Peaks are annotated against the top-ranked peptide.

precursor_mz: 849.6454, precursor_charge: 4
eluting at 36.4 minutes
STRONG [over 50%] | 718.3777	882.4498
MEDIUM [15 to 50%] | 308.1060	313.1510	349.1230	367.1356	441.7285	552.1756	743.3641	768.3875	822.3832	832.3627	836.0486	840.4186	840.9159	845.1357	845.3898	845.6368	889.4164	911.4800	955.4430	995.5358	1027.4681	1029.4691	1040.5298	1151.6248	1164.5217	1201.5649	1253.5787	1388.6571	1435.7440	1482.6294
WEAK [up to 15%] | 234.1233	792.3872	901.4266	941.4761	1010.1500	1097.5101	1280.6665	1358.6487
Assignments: 367.1356 b(3), 1027.4681 y(8), 1253.5787 y(22) 2+, 349.1230 b(3)-H2O, 768.3875 y(5), 1482.6294 y(12), 955.4430 y(16) 2+, 1164.5217 y(9), 836.0486 y(22) 3+, 845.6368 parent-NH3 4+ M+2, 889.4164 b(8), 845.3898 parent-NH3 4+ M+1, 313.1510 internal PNT, 845.1357 parent-NH3 4+, 1201.5649 b(12), 1010.1500 y(27) 3+, 1097.5101 y(18) 2+, 1358.6487 y(24) 2+
Suggested sequence: DNHPNTPLPSGAHFSNLIGC[+57.0215]THGSDYIMWR isolated at M+1 (prob. 90%)
Mods: carbamidomethylation on C20 | Calculated mass: 3393.5408 Da | Bonds covered: 9 of 29 | Neutral mass: 3394.552 Da (M+1 peak)

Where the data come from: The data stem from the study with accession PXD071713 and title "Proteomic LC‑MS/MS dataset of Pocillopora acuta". The specimen is from Pocillopora acuta. Sample details: material: whole larvae (pool of 10); time: stage 4 settler. Cleaved with trypsin. Fragmentation by HCD; spectra measured on Q Exactive HF.